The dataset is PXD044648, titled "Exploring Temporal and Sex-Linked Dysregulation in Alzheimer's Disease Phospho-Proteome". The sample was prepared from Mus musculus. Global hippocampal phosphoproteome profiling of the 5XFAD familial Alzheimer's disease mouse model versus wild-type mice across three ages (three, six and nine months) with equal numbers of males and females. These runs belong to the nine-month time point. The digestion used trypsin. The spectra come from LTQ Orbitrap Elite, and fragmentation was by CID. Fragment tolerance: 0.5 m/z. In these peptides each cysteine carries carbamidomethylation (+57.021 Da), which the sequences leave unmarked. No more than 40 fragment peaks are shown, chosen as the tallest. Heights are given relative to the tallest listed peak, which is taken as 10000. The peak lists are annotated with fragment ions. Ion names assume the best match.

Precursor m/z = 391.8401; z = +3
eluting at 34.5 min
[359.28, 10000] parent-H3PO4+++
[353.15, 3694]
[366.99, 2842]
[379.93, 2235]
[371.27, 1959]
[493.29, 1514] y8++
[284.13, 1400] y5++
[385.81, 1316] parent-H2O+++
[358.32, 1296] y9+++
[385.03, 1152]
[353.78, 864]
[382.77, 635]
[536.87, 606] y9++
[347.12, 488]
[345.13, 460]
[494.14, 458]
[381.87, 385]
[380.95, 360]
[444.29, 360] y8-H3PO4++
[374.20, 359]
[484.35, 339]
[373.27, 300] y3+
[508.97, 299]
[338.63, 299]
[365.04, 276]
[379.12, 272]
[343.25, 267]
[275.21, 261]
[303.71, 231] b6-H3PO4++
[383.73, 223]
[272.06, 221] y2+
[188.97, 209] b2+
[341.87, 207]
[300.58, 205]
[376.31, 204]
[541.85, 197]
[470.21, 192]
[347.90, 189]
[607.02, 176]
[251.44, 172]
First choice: TSNHS(+79.97)PPTPR
Assignment confidence: fairly high
Modified residues: phosphorylation on S5; Molecular formula: C45H73N16O19P; Precursor mass error: +0.8 ppm; Matched intensity: 47%; Cleavages seen: 5 of 9; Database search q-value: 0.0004; Organism: Mus musculus; Order not shown by the fragments: N3-S5, P9-R10